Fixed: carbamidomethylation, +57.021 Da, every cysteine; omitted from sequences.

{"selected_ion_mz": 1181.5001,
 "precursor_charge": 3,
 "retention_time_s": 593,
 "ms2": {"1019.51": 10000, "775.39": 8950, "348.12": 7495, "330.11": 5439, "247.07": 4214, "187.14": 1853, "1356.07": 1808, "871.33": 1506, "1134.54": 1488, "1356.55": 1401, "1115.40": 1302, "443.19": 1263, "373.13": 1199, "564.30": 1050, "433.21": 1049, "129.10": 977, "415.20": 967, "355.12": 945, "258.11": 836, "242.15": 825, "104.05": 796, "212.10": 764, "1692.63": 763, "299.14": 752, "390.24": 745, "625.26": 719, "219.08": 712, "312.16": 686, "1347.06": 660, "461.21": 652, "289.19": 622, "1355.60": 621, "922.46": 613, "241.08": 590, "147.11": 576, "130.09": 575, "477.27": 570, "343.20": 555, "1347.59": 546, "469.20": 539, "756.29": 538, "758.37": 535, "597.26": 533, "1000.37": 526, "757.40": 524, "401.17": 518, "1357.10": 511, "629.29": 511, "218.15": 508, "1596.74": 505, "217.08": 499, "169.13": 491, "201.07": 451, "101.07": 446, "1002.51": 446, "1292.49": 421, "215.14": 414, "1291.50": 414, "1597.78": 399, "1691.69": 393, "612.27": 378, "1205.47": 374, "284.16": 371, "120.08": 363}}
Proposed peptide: MDTIQEDPSTDSHMDEDGFEKDPFPNSSTAAK, probability 90%
Mods: none | Precursor mass error: +0.3 ppm | Share of listed intensity explained: 76% | Bond coverage: 13 of 31 | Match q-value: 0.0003 | Precursor neutral mass: 3541.478 Da | Stretches of unproven order: M1-D2, Q5-K21, P25-N26
Assigned peaks:
- imm. Q, 101.07
- imm. M, 104.05
- imm. F, 120.08
- y1-H2O+, 129.10
- y1-NH3+, 130.09
- y1+, 147.11
- int. TI-CO, 187.14
- int. PN, 212.10
- int. TI, 215.14
- int. DT, 217.08
- y2+, 218.15
- a2+, 219.08
- int. IQ, 242.15
- b2+, 247.07
- int. QE, 258.11
- y3+, 289.19
- int. PNS, 299.14
- b3-H2O+, 330.11
- int. TIQ, 343.20
- b3+, 348.12
- int. QED-H2O, 355.12
- int. QED, 373.13
- y4+, 390.24
- int. DPST, 401.17
- a4+, 433.21
- b4-H2O+, 443.19
- b4+, 461.21
- y5+, 477.27
- y6+, 564.30
- int. PSTDSH, 625.26
- y8-NH3+, 758.37
- y8+, 775.39
- y9+, 922.46
- y10+, 1019.51
- y11+, 1134.54
- y25-NH3++, 1347.06

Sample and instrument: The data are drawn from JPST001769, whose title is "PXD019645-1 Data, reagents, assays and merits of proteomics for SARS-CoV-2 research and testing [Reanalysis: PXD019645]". Proteins were subjected to digestion with trypsin. MS used: Orbitrap Fusion Lumos.